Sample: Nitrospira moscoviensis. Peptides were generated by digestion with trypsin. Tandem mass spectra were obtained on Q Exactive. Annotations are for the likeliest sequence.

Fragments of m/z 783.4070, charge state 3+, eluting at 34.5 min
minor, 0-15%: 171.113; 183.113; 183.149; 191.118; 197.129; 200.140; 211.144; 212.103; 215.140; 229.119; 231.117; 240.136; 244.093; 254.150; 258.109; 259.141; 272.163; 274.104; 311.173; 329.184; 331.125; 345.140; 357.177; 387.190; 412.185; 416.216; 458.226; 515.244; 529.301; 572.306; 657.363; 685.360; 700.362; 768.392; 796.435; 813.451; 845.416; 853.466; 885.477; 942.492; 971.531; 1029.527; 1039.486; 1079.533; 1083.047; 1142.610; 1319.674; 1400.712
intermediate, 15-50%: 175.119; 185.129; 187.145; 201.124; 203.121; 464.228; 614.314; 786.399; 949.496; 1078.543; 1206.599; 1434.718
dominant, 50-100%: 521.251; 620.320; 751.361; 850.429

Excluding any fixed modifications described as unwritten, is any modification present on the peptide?
None.

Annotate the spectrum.
m/z 175.119: y1
m/z 183.113: internal-LS-H2O
m/z 185.129: b2
m/z 200.140: internal-AK
m/z 201.124: internal-LS
m/z 203.121: internal-VM-CO
m/z 229.119: internal-DI
m/z 231.117: internal-VM
m/z 244.093: internal-DAG
m/z 254.150: b3-H2O
m/z 258.109: internal-QE
m/z 259.141: y2-NH3
m/z 272.163: b3
m/z 274.104: internal-SDA
m/z 329.184: internal-AGVT
m/z 331.125: internal-SDAG
m/z 357.177: internal-DIQ
m/z 387.190: b4
m/z 416.216: internal-TAKD
m/z 458.226: b5
m/z 464.228: y4
m/z 515.244: b6
m/z 521.251: y5
m/z 614.314: b7
m/z 620.320: y6
m/z 700.362: b14++
m/z 751.361: y7
m/z 768.392: b9-H2O
m/z 786.399: b9
m/z 850.429: y8
m/z 949.496: y9
m/z 1029.527: b11
m/z 1078.543: y10
m/z 1142.610: b12
m/z 1206.599: y11
m/z 1319.674: y12
m/z 1434.718: y13

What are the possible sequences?
ALSDAGVTAKDIQEVVMVGGMTR
Confidence: confident, 99%

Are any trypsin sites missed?
1 in total, after K10.